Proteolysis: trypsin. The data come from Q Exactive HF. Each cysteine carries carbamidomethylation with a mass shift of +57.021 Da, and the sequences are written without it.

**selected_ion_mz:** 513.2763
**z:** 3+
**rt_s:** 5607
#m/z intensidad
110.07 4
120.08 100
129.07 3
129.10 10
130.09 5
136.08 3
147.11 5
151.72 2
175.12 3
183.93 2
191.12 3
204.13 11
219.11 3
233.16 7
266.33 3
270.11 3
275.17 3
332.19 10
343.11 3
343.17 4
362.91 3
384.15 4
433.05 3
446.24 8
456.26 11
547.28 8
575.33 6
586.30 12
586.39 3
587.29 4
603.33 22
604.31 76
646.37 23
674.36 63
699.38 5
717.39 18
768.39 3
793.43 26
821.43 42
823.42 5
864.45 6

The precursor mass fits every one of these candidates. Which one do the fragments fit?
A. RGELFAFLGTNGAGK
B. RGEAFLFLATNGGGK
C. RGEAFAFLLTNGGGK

Final answer: A, RGELFAFLGTNGAGK.

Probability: 99%
Peak annotations: imm. F (120.08); GA internal (129.07); y1-H2O (129.10); y1-NH3 (130.09); y1 (147.11); FA-CO internal (191.12); y2 (204.13); FA internal (219.11); y3 (275.17); y4 (332.19); b3 (343.17); y5 (446.24); b4 (456.26); y6 (547.28); a5 (575.33); b5-NH3 (586.30); b5 (603.33); y7 (604.31); a6 (646.37); b6 (674.36); y8-H2O (699.38); y8 (717.39); a7 (793.43); b7 (821.43); y9 (864.45)